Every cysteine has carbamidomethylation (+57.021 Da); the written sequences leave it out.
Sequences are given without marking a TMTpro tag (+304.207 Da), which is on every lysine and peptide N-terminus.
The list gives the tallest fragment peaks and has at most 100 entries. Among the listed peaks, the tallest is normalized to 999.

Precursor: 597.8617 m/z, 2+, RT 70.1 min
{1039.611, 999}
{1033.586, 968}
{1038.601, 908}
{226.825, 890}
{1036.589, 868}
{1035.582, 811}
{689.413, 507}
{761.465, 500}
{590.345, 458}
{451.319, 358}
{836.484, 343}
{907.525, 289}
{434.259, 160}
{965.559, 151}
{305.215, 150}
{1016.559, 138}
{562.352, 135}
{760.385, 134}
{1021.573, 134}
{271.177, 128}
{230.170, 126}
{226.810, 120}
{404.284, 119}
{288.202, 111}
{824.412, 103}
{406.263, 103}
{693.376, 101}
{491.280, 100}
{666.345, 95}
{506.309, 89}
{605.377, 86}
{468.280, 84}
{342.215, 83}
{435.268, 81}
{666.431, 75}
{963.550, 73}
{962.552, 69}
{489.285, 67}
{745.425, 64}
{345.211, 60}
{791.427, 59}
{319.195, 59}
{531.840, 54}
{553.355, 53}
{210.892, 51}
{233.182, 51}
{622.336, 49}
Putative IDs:
1) EGVVFALR (confidence 99%)
PTMs: only the fixed ones
Molecular formula: C49[13C]7H92N12[15N]2O14
Explained intensity: 29%
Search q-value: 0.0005
Protein: Poly A polymerase (Bd1820, Q6MM27)
Protein positions: 310-317
Annotated peaks: y2-NH3 271.18, y2 288.20, intact tag 305.22, y3-NH3 342.22, a1 406.26, b1 434.26, y4-NH3 489.29, b2 491.28, y4 506.31, a3 562.35, b3 590.35, y5 605.38, b4 689.41, y7 761.47, b5 836.48, b6 907.53

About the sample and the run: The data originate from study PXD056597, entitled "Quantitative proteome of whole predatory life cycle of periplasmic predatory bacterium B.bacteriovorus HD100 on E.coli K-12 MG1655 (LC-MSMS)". The sample analysed here came from Bdellovibrio bacteriovorus HD100. The sample: strain: HD100 and K-12 MG1655; material: cell pellet; genotype: wild type; medium: Ca/HEPES buffer. Proteins were proteolysed with trypsin. Which instrument? Orbitrap Fusion Lumos.